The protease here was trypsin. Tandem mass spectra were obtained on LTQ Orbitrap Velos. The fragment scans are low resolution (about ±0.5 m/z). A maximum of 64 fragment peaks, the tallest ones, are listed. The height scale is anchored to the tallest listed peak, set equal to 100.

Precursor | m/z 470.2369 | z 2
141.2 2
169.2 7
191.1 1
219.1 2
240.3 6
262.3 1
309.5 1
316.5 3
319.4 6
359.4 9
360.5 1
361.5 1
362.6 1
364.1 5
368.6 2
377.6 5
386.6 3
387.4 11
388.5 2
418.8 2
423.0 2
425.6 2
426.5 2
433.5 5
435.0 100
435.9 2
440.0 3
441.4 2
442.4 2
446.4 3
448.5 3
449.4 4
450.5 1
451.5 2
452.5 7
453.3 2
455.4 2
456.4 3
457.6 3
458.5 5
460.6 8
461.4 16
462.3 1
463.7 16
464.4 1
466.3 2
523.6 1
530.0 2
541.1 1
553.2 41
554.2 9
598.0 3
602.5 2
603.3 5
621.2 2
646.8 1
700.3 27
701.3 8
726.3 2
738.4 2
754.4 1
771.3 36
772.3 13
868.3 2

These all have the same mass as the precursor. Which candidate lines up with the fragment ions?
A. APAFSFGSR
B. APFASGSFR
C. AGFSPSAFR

Choice A, APAFSFGSR.

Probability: 99%
Fragment annotation:
- y4, 466.3
- y5, 553.2
- y6, 700.3
- y7, 771.3
- y8^2, 435.0
- b2, 169.2
- b3, 240.3
- b4, 387.4
- y4-17, 449.4
- b5-18, 456.4
- b6-18, 603.3
- prec-18^2, 461.4
- b4 iso1, 388.5
- y4-17 iso1, 450.5
- y5 iso1, 554.2
- y6 iso1, 701.3
- y7 iso1, 772.3